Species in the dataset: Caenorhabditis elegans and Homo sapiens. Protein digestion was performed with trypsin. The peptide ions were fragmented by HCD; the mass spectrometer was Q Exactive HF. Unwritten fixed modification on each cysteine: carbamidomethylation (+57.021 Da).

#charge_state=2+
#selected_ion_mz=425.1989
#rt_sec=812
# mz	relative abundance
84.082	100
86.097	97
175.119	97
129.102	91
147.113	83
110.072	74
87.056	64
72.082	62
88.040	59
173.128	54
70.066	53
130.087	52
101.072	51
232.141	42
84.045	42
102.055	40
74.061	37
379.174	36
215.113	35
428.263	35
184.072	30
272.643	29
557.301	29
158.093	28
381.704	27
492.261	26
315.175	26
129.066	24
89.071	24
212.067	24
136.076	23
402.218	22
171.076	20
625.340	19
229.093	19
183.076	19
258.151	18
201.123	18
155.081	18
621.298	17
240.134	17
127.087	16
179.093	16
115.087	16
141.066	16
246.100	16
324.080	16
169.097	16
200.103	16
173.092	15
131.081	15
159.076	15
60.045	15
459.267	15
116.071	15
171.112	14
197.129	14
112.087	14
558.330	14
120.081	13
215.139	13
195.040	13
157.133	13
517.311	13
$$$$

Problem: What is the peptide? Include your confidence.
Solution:
1. NNELM[+15.9949]GR, 0.99

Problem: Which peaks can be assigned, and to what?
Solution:
84.045	immonium E-H2O
86.097	immonium L/I
87.056	a(1)
102.055	immonium E
112.087	immonium R-NH3
158.093	y(1)-NH3
175.119	y(1)
212.067	b(2)-NH3
215.113	y(2)-NH3
229.093	b(2)
232.141	y(2)
315.175	y(3)-CH4SO
379.174	y(3)
428.263	y(4)-CH4SO
492.261	y(4)
557.301	y(5)-CH4SO
621.298	y(5)